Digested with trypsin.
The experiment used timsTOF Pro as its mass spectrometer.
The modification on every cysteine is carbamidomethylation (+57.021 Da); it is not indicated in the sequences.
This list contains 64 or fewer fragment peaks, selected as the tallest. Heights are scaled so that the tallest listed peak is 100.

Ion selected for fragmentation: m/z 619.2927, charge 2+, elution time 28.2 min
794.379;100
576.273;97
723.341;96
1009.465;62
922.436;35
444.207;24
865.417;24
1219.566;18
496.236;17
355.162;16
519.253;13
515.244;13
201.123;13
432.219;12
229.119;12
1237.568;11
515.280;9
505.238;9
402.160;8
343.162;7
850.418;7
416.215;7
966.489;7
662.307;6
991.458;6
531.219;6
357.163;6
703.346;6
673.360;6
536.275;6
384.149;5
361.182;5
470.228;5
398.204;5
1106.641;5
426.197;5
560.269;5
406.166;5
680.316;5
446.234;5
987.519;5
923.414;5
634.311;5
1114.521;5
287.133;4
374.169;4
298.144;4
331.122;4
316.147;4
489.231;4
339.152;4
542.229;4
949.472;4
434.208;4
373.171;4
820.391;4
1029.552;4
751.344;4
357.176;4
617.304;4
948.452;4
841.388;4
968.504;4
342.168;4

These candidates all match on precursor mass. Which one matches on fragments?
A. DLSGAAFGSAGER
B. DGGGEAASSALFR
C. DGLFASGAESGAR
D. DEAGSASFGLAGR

A, DLSGAAFGSAGER. Matched ions (b and y): 16 for A, 0 for B, 1 for C and 0 for D.

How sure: 99%
Assignments: 201.123 -> a2 | 229.119 -> b2 | 287.133 -> y2-17 | 316.147 -> b3 | 355.162 -> b4-18 | 361.182 -> y3 | 373.171 -> b4 | 416.215 -> a5 | 426.197 -> b5-18 | 432.219 -> y4 | 444.207 -> b5 | 496.236 -> y11-18^2 | 505.238 -> y11^2 | 515.244 -> b6 | 519.253 -> y5 | 576.273 -> y6 | 662.307 -> b7 | 723.341 -> y7 | 794.379 -> y8 | 865.417 -> y9 | 922.436 -> y10 | 991.458 -> y11-18 | 1009.465 -> y11